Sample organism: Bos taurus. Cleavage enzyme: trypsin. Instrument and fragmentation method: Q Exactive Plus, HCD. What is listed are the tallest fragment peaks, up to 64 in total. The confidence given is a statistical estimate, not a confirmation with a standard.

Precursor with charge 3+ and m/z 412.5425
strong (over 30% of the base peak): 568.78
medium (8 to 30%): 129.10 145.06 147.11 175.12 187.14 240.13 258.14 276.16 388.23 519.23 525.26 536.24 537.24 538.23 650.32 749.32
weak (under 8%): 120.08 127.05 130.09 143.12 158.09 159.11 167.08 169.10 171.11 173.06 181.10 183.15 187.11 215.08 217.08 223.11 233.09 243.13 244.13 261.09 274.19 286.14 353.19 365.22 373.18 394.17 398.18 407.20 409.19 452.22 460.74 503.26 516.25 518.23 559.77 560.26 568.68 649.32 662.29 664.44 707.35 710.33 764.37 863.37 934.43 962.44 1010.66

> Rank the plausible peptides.
  VSERNFDNVR	99%

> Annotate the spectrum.
175.12 y1, 274.19 y2, 388.23 y3, 503.26 y4, 650.32 y5, 764.37 y6, 460.74 y7^2, 525.26 y8^2, 568.78 y9^2, 187.11 b2, 962.44 b8, 158.09 y1-NH3, 452.22 y7-NH3^2, 516.25 y8-H2O^2, 559.77 y9-H2O^2, 560.26 y9-NH3^2, 169.10 b2-H2O, 159.11 a2, 217.08 internal-SE, 373.18 internal-SER, 120.08 immonium F